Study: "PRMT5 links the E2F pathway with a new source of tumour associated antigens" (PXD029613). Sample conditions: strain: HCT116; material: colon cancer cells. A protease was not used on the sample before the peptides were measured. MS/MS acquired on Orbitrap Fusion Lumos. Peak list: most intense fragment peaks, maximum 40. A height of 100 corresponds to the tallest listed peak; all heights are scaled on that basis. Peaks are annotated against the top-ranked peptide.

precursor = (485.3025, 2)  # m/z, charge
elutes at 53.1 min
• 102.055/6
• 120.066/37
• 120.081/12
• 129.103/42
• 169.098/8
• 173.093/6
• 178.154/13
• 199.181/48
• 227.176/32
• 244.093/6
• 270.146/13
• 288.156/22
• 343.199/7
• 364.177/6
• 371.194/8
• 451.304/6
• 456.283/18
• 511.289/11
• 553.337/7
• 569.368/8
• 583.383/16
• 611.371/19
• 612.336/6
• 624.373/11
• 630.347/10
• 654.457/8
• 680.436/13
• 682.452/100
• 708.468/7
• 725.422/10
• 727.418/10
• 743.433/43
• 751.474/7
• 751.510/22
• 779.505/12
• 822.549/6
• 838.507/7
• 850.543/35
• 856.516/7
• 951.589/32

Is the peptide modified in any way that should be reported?
No modification to report.

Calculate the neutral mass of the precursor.
Multiplying (m/z − 1.00728) by 2 gives a neutral mass of 968.590 Da.

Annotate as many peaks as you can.
120.07 → y1
288.16 → y3
630.35 → y6
743.43 → y7
856.52 → y8
227.18 → b2
583.38 → b5
682.45 → b6
779.51 → b7
850.54 → b8
102.06 → y1-H2O
173.09 → y2-H2O
270.15 → y3-H2O
612.34 → y6-H2O
725.42 → y7-H2O
838.51 → y8-H2O
199.18 → a2
654.46 → a6
751.51 → a7
822.55 → a8
169.10 → internal-PA
343.20 → internal-KDV
456.28 → internal-IKDV

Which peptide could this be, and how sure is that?
LLIKDVPAT, secure